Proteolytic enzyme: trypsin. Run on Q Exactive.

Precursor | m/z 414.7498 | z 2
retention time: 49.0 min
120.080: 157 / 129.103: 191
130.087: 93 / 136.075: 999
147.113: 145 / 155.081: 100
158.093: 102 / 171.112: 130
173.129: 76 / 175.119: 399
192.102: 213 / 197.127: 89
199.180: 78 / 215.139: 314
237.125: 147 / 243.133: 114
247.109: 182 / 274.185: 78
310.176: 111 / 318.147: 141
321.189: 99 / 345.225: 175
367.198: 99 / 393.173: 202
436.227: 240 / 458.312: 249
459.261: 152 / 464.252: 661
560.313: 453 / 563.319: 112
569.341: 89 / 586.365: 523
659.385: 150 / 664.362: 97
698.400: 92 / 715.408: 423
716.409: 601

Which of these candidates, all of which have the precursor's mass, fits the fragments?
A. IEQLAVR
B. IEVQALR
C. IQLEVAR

A fits best.

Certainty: 99%
Fragment ions: 586.365 [y5], 715.408 [y6], 175.119 [y1], 215.139 [a2], 458.312 [y4], 345.225 [y3], 243.133 [b2], 158.093 [y1-NH3], 569.341 [y5-NH3], 274.185 [y2]